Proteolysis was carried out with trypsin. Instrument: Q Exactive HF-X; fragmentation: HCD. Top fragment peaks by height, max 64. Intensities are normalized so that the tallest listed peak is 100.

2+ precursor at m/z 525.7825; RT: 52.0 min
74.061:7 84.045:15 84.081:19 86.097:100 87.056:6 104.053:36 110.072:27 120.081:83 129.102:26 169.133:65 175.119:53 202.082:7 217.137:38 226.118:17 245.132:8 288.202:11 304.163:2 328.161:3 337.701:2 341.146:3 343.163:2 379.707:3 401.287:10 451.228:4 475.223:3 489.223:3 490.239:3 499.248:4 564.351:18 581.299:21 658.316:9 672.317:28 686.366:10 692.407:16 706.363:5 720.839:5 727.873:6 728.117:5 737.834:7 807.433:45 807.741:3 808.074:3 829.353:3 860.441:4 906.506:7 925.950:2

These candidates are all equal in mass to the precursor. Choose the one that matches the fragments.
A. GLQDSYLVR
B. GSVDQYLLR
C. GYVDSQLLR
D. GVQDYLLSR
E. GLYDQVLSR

B fits best. Compare the matched b and y ions: 1 for A, 7 for B, 3 for C, 1 for D and 1 for E.

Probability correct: 99%
Fragment matches:
175.119 y1
288.202 y2
401.287 y3
564.351 y4
692.407 y5
807.433 y6
906.506 y7
226.118 b3-H2O
341.146 b4-H2O
343.163 internal VDQ
84.045 immonium Q-NH3
86.097 immonium L/I